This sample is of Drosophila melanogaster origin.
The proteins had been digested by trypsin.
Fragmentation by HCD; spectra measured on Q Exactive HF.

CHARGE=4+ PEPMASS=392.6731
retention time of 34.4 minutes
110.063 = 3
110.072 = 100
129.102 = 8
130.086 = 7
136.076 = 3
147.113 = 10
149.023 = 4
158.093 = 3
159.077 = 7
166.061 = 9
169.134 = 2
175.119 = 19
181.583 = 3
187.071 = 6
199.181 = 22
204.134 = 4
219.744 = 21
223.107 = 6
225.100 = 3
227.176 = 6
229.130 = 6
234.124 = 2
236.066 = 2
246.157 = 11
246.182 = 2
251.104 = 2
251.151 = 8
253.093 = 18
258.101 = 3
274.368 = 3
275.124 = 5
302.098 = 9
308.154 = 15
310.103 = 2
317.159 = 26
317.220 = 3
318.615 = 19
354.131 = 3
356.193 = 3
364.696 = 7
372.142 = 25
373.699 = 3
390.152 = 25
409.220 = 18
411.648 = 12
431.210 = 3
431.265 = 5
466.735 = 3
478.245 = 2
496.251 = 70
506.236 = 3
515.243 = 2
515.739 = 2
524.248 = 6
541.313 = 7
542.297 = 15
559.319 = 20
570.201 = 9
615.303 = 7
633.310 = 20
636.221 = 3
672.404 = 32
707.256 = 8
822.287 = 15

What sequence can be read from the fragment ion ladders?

Precursor (4+) at m/z 392.6731: neutral mass 1566.663 Da.

Reading the y ions from the C-terminus, with water plus a proton (19.018) as the start:
y1 175.119: +156.101 = R
y2 246.157: +71.038 = A
y3 409.220: +163.063 = Y
y4 496.251: +87.031 = S
y5 633.310: +137.059 = H
Step from the last y ion to MH+: 934.36 = unidentified residues

b ladder (N-terminus first), start = proton (1.007):
b2 253.093: +252.086 = a gap that could be D + H
b3 390.152: +137.059 = H
b5 636.221: +246.069 = a gap that could be D + M
b6 707.256: +71.035 = A
b7 822.287: +115.031 = D

From b 822.287, y 633.310 and the neutral mass: 113.08 = L/I

Putting the steps together: [252.086]H[246.069]ADLHSYAR. This is not a full sequence. Mass does not tell L from I, so L stands for either.

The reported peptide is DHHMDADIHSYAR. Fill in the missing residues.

Gap 252.086 -> DH (252.086)
Gap 246.069 -> MD (246.067)
The whole peptide comes to 1566.663 Da, against 1566.663 measured.

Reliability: high
Marked peaks:
- imm H, 110.072
- imm Y, 136.076
- y1-NH3, 158.093
- DA-CO internal, 159.077
- y1, 175.119
- DA internal, 187.071
- SY-CO internal, 223.107
- a2, 225.100
- y2-NH3, 229.130
- y2, 246.157
- SY internal, 251.104
- IH internal, 251.151
- b2, 253.093
- HH internal, 275.124
- DAD internal, 302.098
- y5-H2O++, 308.154
- y5++, 317.159
- b5++, 318.615
- b6++, 354.131
- y6-H2O++, 364.696
- b3-H2O, 372.142
- y6++, 373.699
- b3, 390.152
- y3, 409.220
- b7++, 411.648
- y7++, 431.210
- y8++, 466.735
- y4-H2O, 478.245
- y4, 496.251
- y9-H2O++, 515.243
- y9-NH3++, 515.739
- y9++, 524.248
- y5-H2O, 615.303
- y5, 633.310
- b5, 636.221
- b6, 707.256
- b7, 822.287